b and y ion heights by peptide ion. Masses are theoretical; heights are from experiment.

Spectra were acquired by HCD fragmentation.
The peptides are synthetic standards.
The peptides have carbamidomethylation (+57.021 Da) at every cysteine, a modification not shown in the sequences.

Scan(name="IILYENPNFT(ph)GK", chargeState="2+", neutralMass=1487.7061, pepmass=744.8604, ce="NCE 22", peaks={227.175: (85, "b2"), 340.259: (43, "b3"), 385.148: (8, "y3"), 503.323: (12, "b4"), 575.234: (8, "y9²⁺"), 631.776: (75, "y10²⁺"), 632.365: (8, "b5"), 688.318: (12, "y11²⁺"), 743.312: (40, "y6"), 746.408: (16, "b6"), 857.355: (43, "y7"), 986.398: (45, "y8"), 1149.461: (65, "y9"), 1262.545: (100, "y10")})

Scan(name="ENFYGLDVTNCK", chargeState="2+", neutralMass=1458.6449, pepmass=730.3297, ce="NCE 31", peaks={147.113: (3, "y1"), 244.093: (57, "b2"), 307.143: (19, "y2"), 391.161: (24, "b3"), 421.186: (20, "y3"), 522.234: (38, "y4"), 535.253: (3, "y9²⁺"), 611.246: (1, "b5"), 621.302: (24, "y5"), 736.329: (45, "y6"), 849.413: (18, "y7"), 906.435: (100, "y8"), 1069.498: (50, "y9"), 1216.567: (18, "y10")})

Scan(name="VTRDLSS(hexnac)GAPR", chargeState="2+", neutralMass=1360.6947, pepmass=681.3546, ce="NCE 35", peaks={175.119: (92, "y1"), 272.172: (62, "y2"), 357.224: (49, "b3"), 400.230: (14, "y4"), 472.251: (100, "b4"), 690.342: (16, "y5"), 777.374: (31, "y6"), 890.458: (86, "y7"), 1005.485: (95, "y8"), 1090.537: (53, "b9")})

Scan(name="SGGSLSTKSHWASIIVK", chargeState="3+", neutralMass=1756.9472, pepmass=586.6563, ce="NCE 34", peaks={145.061: (53, "b2"), 147.113: (85, "y1"), 202.082: (33, "b3"), 246.181: (47, "y2"), 289.114: (20, "b4"), 359.265: (12, "y3"), 402.198: (5, "b5"), 477.282: (4, "y8²⁺"), 520.798: (7, "y9²⁺"), 559.381: (15, "y5"), 564.775: (9, "b11²⁺"), 584.846: (14, "y10²⁺"), 600.294: (20, "b12²⁺"), 630.419: (37, "y6"), 635.369: (13, "y11²⁺"), 643.810: (31, "b13²⁺"), 678.885: (100, "y12²⁺"), 718.373: (6, "b8"), 735.427: (32, "y13²⁺"), 756.894: (7, "b15²⁺"), 778.943: (14, "y14²⁺"), 805.405: (14, "b9"), 807.454: (30, "y15²⁺"), 816.498: (28, "y7"), 835.965: (17, "y16²⁺"), 942.464: (15, "b10"), 953.557: (11, "y8"), 1040.589: (16, "y9")})

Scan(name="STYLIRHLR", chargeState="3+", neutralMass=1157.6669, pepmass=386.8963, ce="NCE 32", peaks={175.119: (28, "y1"), 189.087: (10, "b2"), 288.203: (5, "y2"), 291.185: (3, "y4²⁺"), 347.727: (15, "y5²⁺"), 404.269: (44, "y6²⁺"), 425.262: (14, "y3"), 465.234: (2, "b4"), 485.801: (100, "y7²⁺"), 536.325: (24, "y8²⁺")})

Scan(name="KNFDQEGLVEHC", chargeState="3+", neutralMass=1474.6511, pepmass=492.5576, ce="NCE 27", peaks={179.048: (15, "y1"), 243.145: (4, "b2"), 253.124: (2, "b4²⁺"), 272.613: (17, "y4²⁺"), 316.107: (43, "y2"), 317.153: (6, "b5²⁺"), 329.155: (7, "y5²⁺"), 357.666: (3, "y6²⁺"), 381.674: (9, "b6²⁺"), 390.214: (7, "b3"), 410.185: (6, "b7²⁺"), 445.150: (44, "y3"), 505.241: (25, "b4"), 544.218: (100, "y4"), 633.299: (30, "b5"), 657.302: (22, "y5"), 714.324: (56, "y6"), 762.342: (7, "b6"), 819.363: (38, "b7"), 843.367: (9, "y7"), 932.447: (13, "b8")})

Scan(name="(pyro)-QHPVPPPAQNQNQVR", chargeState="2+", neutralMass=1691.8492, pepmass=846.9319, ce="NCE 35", peaks={175.119: (3, "y1"), 249.098: (62, "b2"), 346.151: (32, "b3"), 402.246: (1, "y3"), 445.219: (30, "b4"), 516.289: (1, "y4"), 527.773: (14, "y9²⁺"), 542.272: (1, "b5"), 576.299: (60, "y10²⁺"), 624.826: (59, "y11²⁺"), 644.347: (1, "y5"), 758.390: (3, "y6"), 886.449: (3, "y7"), 957.486: (4, "y8"), 1054.539: (21, "y9"), 1151.592: (24, "y10"), 1248.644: (100, "y11"), 1347.713: (3, "y12"), 1444.766: (3, "y13")})

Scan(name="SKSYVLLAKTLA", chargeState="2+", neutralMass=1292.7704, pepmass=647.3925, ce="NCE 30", peaks={203.139: (20, "y2"), 216.134: (100, "b2"), 303.166: (33, "b3"), 304.187: (5, "y3"), 432.282: (26, "y4"), 466.230: (16, "b4"), 496.313: (10, "y9²⁺"), 546.327: (21, "b10²⁺"), 565.298: (25, "b5"), 602.869: (26, "b11²⁺"), 603.876: (11, "y11²⁺"), 616.403: (27, "y6"), 678.382: (20, "b6"), 729.487: (44, "y7"), 791.466: (23, "b7"), 828.555: (17, "y8"), 862.503: (24, "b8"), 990.598: (16, "b9"), 991.619: (13, "y9"), 1078.651: (29, "y10"), 1091.646: (10, "b10")})

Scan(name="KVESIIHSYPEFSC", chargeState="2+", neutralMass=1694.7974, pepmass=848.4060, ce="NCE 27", peaks={179.048: (45, "y1"), 228.171: (6, "b2"), 266.081: (57, "y2"), 357.213: (7, "b3"), 413.149: (26, "y3"), 444.245: (3, "b4"), 447.756: (2, "b8²⁺"), 542.192: (3, "y4"), 557.329: (12, "b5"), 577.814: (3, "b10²⁺"), 639.244: (100, "y5"), 642.335: (26, "b11²⁺"), 670.303: (3, "y11²⁺"), 670.413: (19, "b6"), 715.869: (30, "b12²⁺"), 759.385: (30, "b13²⁺"), 802.308: (15, "y6"), 807.472: (27, "b7"), 889.340: (7, "y7"), 894.504: (16, "b8"), 1026.399: (22, "y8"), 1057.568: (60, "b9"), 1139.483: (10, "y9"), 1154.620: (3, "b10"), 1252.567: (3, "y10"), 1283.663: (18, "b11"), 1339.599: (6, "y11"), 1430.731: (17, "b12"), 1468.641: (11, "y12"), 1517.763: (6, "b13"), 1567.710: (5, "y13")})

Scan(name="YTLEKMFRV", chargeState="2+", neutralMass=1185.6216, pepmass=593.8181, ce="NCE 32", peaks={265.118: (40, "b2"), 274.187: (6, "y2"), 340.699: (11, "y5²⁺"), 378.202: (2, "b3"), 405.221: (10, "y6²⁺"), 421.256: (18, "y3"), 461.763: (40, "y7²⁺"), 507.245: (6, "b4"), 512.286: (57, "y8²⁺"), 535.279: (15, "b8²⁺"), 552.296: (58, "y4"), 680.391: (90, "y5"), 766.380: (2, "b6"), 809.434: (100, "y6"), 913.449: (2, "b7"), 922.518: (91, "y7"), 1023.566: (22, "y8")})

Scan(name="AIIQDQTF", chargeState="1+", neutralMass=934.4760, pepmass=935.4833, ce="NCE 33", peaks={166.086: (23, "y1"), 185.128: (100, "b2"), 267.134: (30, "y2"), 298.213: (54, "b3"), 395.193: (9, "y3"), 426.271: (16, "b4"), 510.219: (3, "y4"), 541.298: (25, "b5"), 638.278: (8, "y5"), 669.357: (5, "b6"), 751.362: (3, "y6"), 770.404: (8, "b7")})

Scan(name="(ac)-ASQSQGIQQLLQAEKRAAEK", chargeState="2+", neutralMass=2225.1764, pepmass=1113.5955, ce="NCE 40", peaks={147.113: (4, "y1"), 201.087: (25, "b2"), 276.155: (4, "y2"), 329.146: (45, "b3"), 347.193: (5, "y3"), 416.178: (44, "b4"), 418.230: (12, "y4"), 544.236: (7, "b5"), 572.328: (1, "y10²⁺"), 574.331: (44, "y5"), 601.258: (100, "b6"), 692.899: (1, "y12²⁺"), 702.426: (54, "y6"), 714.342: (6, "b7"), 756.928: (1, "y13²⁺"), 813.470: (4, "y14²⁺"), 831.468: (15, "y7"), 841.981: (2, "y15²⁺"), 902.505: (39, "y8"), 949.526: (1, "y17²⁺"), 970.459: (3, "b9"), 1013.556: (13, "y18²⁺"), 1030.564: (31, "y9"), 1040.543: (1, "b19²⁺"), 1083.543: (1, "b10"), 1143.648: (43, "y10"), 1256.732: (39, "y11"), 1384.791: (35, "y12"), 1512.849: (27, "y13"), 1625.933: (4, "y14"), 1682.955: (16, "y15"), 1811.013: (2, "y16"), 1898.045: (3, "y17")})

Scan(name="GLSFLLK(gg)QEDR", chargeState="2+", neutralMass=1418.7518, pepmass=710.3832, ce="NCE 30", peaks={171.113: (16, "b2"), 175.119: (16, "y1"), 258.145: (22, "b3"), 290.146: (13, "y2"), 395.196: (2, "y5²⁺"), 405.213: (13, "b4"), 419.188: (14, "y3"), 451.738: (10, "y6²⁺"), 501.293: (2, "b8²⁺"), 508.280: (15, "y7²⁺"), 518.297: (13, "b5"), 547.247: (44, "y4"), 581.814: (16, "y8²⁺"), 625.330: (17, "y9²⁺"), 631.381: (4, "b6"), 681.872: (4, "y10²⁺"), 789.385: (82, "y5"), 873.519: (8, "b7"), 902.469: (100, "y6"), 1001.578: (1, "b8"), 1015.553: (59, "y7"), 1162.621: (14, "y8"), 1249.654: (18, "y9")})

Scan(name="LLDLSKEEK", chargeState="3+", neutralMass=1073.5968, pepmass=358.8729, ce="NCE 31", peaks={147.113: (32, "y1"), 227.175: (8, "b2"), 276.155: (26, "y2"), 310.666: (8, "y5²⁺"), 342.202: (6, "b3"), 367.208: (31, "y6²⁺"), 405.198: (24, "y3"), 424.722: (42, "y7²⁺"), 481.264: (24, "y8²⁺"), 533.293: (23, "y4"), 620.325: (100, "y5"), 733.409: (45, "y6"), 848.436: (52, "y7")})